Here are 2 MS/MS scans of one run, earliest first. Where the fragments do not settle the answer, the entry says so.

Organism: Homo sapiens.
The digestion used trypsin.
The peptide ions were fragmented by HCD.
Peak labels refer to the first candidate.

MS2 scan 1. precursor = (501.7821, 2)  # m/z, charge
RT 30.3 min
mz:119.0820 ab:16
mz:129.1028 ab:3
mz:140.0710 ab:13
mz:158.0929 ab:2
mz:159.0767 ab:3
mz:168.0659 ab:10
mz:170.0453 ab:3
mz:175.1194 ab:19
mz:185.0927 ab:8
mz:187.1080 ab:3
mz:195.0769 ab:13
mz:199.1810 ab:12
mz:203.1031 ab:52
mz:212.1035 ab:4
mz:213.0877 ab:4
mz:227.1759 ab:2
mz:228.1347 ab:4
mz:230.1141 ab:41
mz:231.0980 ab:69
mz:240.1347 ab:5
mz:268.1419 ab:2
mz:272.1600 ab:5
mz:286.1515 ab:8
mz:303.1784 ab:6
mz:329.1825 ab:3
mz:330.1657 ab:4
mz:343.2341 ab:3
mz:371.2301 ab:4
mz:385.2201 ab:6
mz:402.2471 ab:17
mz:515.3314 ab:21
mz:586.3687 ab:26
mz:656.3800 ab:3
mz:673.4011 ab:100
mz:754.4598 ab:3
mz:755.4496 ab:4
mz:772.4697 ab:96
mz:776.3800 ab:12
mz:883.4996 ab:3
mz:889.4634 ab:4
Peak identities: 158.09 y1-NH3+, 159.08 internal SA, 175.12 y1+, 187.11 internal VS, 203.10 a2+, 213.09 b2-H2O+, 228.13 internal VQ, 231.10 b2+, 272.16 internal SAI, 286.15 y2-NH3+, 303.18 y2+, 330.17 b3+, 371.23 internal VSAI, 385.22 y3-NH3+, 402.25 y3+, 515.33 y4+, 586.37 y5+, 656.38 y6-NH3+, 673.40 y6+, 754.46 y7-H2O+, 755.45 y7-NH3+, 772.47 y7+, 883.50 y8-H2O+
Proposed peptides:
#1 TQ[Deamidated]VSAIVQR, fair, 75%
#2 TQVSAIVQR via the M+1 peak, speculative, 25%
Either deamidation, or the instrument picked a heavier isotope.

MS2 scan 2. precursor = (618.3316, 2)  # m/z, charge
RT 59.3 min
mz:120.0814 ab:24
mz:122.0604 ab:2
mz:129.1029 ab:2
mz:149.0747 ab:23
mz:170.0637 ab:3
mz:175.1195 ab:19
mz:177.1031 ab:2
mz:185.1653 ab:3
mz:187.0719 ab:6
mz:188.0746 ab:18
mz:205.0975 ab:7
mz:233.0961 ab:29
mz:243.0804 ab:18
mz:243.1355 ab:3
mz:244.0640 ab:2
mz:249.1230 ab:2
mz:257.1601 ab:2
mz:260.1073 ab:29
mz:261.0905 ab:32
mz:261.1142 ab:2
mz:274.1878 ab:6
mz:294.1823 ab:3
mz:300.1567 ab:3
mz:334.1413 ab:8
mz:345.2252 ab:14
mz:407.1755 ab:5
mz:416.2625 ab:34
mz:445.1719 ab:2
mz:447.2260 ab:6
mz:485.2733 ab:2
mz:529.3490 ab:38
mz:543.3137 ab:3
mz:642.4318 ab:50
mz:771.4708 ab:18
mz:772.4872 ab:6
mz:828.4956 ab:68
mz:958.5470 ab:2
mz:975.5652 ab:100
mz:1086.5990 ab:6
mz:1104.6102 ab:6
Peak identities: 120.08 F immonium, 175.12 y1+, 177.10 internal FG-CO, 187.07 internal GE, 205.10 internal FG, 243.08 b2-NH3+, 243.14 internal EL, 257.16 y2-NH3+, 260.11 b2+, 274.19 y2+, 300.16 internal GEL, 334.14 internal FGE, 345.23 y3+, 407.18 b3+, 416.26 y4+, 447.23 internal FGEL, 529.35 y5+, 543.31 y10-H2O++, 642.43 y6+, 771.47 y7+, 828.50 y8+, 975.57 y9+, 1086.60 y10-NH3+
Proposed peptides:
#1 MQFGELLAAVR via the M+1 peak, fair, 80%
#2 MQ[Deamidated]FGELLAAVR, speculative, 10%
Either deamidation, or the instrument picked a heavier isotope.